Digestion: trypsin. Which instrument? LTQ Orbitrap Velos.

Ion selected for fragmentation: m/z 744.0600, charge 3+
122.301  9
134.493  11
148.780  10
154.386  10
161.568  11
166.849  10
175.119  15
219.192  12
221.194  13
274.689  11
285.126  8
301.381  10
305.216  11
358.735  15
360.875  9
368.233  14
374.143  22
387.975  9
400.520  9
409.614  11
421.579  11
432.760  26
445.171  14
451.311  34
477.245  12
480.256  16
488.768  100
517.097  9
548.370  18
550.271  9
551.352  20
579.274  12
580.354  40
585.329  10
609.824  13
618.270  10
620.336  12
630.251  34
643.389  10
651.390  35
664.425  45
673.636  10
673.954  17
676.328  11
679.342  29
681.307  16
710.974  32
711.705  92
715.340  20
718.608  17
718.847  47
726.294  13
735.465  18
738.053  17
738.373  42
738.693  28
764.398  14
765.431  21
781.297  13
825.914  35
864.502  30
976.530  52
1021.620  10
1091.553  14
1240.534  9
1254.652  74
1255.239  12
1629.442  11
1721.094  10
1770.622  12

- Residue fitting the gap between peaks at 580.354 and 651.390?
  The distance between the peaks is 71.036, which fits the residue mass of alanine (A), 71.037.

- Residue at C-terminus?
  K, that is, lysine.

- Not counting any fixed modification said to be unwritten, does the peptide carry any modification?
  Yes; an iTRAQ 8-plex tag on the N-terminus and an iTRAQ 8-plex tag on K15.

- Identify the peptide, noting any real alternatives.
  [iTRAQ8plex]-FVIAESSTDPNNAEK[iTRAQ8plex] [99%]

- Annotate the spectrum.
  451.31  y1
480.26  y6-NH3++
488.77  y6++
551.35  b2
580.35  y2
651.39  y3
664.43  b3
735.47  b4
738.05  prec-H2O+++
738.37  prec-NH3+++
765.43  y4
864.50  b5
976.53  y6
1091.55  y7
1254.65  b9

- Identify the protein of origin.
  Uncharacterized protein (PTTT1_LOCUS9026, A0A8J9S419), residues 84 to 98.

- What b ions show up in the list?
  b2, b3, b4, b5 and b9.

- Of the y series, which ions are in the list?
  y1, y2, y3, y4, y6 and y7.